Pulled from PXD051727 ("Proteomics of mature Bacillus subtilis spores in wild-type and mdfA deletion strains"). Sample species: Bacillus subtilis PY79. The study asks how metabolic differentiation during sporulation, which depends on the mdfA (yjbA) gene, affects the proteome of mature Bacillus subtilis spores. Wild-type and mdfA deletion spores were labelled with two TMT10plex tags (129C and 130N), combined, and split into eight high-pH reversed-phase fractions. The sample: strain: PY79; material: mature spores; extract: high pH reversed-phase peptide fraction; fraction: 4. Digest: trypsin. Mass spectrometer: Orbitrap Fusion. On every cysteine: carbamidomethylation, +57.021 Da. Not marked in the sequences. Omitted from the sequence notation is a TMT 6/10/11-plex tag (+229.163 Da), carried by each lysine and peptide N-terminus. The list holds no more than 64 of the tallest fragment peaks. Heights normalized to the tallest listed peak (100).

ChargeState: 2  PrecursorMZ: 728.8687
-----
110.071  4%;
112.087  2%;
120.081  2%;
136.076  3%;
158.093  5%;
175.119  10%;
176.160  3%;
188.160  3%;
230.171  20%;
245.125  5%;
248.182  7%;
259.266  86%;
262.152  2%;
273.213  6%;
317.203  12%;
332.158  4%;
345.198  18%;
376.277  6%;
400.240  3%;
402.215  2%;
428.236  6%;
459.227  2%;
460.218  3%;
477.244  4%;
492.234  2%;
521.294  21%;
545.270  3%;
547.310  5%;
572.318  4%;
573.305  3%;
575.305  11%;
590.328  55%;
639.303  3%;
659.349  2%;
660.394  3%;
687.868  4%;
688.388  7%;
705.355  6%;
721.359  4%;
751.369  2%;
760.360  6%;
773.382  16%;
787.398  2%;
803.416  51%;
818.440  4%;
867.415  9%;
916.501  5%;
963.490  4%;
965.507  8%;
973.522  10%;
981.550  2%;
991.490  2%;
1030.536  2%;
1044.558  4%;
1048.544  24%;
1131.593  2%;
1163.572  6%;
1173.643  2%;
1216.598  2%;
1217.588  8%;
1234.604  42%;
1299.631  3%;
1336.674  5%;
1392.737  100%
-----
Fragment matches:
175.119: y1 +R
262.152: y2 +S
477.244: y5 +GAS
590.328: y6 +I
705.355: y7 +D
818.440: y8 +I
965.507: y9 +F
345.198: b1 +D
492.234: b2 +M(ox)
639.303: b3 +F
867.415: b5 +ID
158.093: y1-NH3
245.125: y2-NH3
332.158: y3-NH3
402.215: y4-H2O
460.218: y5-NH3
572.318: y6-H2O
573.305: y6-NH3
1048.544: y10-CH4SO
428.236: b2-CH4SO
575.305: b3-CH4SO
688.388: b4-CH4SO
803.416: b5-CH4SO
916.501: b6-CH4SO
973.522: b7-CH4SO
1044.558: b8-CH4SO
1131.593: b9-CH4SO
317.203: a1
112.087: Imm-R-NH3
120.081: Imm-F
230.171: tag ion
What it could be:
#1 DM(ox)FIDIGASSR, almost certain
Modified residues: oxidation on M2
Elemental formula: C59[13C]4H102N15[15N]O21S
Calculated monoisotopic mass: 1455.7231 Da
Mass error: -0.2 ppm
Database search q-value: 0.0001
Protein: Putative aminopeptidase YsdC (ysdC, P94521)
Protein's organism: Bacillus subtilis
Measured neutral mass: 1455.723 Da
Order taken from the database: G7-S9